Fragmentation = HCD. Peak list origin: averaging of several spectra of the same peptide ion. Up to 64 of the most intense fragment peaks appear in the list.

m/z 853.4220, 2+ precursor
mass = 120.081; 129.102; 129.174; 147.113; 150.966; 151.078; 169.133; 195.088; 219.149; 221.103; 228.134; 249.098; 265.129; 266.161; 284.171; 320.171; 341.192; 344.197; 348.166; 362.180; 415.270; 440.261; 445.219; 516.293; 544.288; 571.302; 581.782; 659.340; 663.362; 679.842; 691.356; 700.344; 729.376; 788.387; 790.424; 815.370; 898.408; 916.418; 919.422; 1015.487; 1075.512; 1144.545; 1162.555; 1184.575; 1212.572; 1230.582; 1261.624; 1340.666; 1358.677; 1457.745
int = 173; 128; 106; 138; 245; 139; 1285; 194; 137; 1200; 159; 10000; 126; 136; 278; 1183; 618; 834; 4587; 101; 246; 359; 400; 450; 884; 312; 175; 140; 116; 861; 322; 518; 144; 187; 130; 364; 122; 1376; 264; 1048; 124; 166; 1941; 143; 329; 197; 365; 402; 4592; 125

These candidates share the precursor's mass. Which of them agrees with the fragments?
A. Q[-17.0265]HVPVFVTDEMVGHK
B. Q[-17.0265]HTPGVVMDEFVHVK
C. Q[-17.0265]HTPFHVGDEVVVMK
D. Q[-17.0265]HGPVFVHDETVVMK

Pick A, Q[-17.0265]HVPVFVTDEMVGHK. Counting the matched b and y ions gives 22 for A, 4 for B, 5 for C and 5 for D.

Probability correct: 0.99
What each peak is: 147.11 = y1, 284.17 = y2, 341.19 = y3, 440.26 = y4, 571.30 = y5, 700.34 = y6, 815.37 = y7, 916.42 = y8, 1015.49 = y9, 1162.56 = y10, 581.78 = y10^2+, 1261.62 = y11, 1358.68 = y12, 679.84 = y12^2+, 1457.75 = y13, 729.38 = y13^2+, 249.10 = b2, 348.17 = b3, 445.22 = b4, 544.29 = b5, 691.36 = b6, 790.42 = b7, 129.10 = y1-H2O, 266.16 = y2-H2O, 898.41 = y8-H2O, 1144.55 = y10-H2O, 1340.67 = y12-H2O, 221.10 = a2, 320.17 = a3, 516.29 = a5, 663.36 = a6, 195.09 = int GH, 344.20 = int PVF, 659.34 = int PVFVTD, 120.08 = F immonium